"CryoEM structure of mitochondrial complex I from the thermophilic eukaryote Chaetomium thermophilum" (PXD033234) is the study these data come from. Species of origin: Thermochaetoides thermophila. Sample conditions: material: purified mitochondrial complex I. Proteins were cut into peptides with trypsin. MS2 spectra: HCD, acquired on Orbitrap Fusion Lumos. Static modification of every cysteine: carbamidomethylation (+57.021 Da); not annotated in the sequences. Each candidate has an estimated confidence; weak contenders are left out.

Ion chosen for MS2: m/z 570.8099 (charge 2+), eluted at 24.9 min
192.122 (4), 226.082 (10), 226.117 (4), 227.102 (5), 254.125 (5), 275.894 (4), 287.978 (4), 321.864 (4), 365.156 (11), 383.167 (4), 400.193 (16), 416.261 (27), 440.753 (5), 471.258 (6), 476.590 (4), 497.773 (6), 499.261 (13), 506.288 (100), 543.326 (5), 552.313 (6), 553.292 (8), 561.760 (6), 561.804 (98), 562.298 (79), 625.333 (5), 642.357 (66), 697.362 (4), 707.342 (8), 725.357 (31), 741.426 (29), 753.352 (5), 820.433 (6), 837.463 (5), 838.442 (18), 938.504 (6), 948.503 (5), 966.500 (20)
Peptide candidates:
  ENRVPELQR, 99%
Modifications: none
Precursor mass error: +0.5 ppm
Bonds covered: 6 of 8
Protein match: Cytochrome c oxidase subunit 7 (CTHT_0067820, G0SGW6)
Neutral mass: 1139.605 Da
Order not shown by the fragments: N2-R3, P5-E6
Fragment matches: 226.082 b2-H2O+; 227.102 PE internal; 383.167 b3-NH3+; 400.193 b3+; 416.261 y3+; 440.753 y7-NH3++; 497.773 y8-NH3++; 499.261 b4+; 506.288 y8++; 561.804 precursor-H2O++; 562.298 precursor-NH3++; 625.333 y5-NH3+; 642.357 y5+; 697.362 a6+; 707.342 b6-H2O+; 725.357 b6+; 741.426 y6+; 820.433 b7-H2O+; 838.442 b7+; 938.504 a8+; 966.500 b8+